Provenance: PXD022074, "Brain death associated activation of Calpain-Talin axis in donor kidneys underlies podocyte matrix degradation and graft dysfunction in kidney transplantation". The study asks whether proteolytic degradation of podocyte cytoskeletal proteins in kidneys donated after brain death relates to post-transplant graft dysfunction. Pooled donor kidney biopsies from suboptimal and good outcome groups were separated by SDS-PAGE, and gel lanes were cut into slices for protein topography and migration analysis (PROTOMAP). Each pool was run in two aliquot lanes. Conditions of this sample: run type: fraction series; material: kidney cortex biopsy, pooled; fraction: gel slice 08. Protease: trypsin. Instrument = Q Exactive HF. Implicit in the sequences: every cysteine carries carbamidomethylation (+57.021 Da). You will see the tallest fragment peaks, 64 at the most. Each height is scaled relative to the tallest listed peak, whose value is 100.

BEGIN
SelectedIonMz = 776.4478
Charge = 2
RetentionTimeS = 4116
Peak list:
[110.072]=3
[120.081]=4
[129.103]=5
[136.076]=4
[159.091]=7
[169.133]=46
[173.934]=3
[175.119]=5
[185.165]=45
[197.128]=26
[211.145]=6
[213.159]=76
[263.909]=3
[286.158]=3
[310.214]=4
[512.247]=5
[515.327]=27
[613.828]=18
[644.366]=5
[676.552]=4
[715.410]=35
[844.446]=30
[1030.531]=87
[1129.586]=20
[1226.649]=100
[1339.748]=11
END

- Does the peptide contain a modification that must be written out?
  No reportable modification.

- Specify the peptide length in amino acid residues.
  Peptide length = 14 residues.

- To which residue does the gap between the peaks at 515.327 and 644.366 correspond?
  The peaks are 129.039 apart, matching glutamate (E) with residue mass 129.043.

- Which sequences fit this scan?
  VLLPVWEAEGLGLR 0.99

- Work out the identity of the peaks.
  159.09 Imm-W; 169.13 internal-PV-CO; 175.12 y1; 185.17 a2; 197.13 internal-PV; 211.15 internal-LP; 213.16 b2; 512.25 internal-PVWE; 515.33 y5; 613.83 y11²⁺; 644.37 y6; 715.41 y7; 844.45 y8; 1030.53 y9; 1129.59 y10; 1226.65 y11; 1339.75 y12

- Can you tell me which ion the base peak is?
  The signal at m/z 1226.649 corresponds to y11, namely the last 11 residues (PVWEAEGLGLR), charge 1+.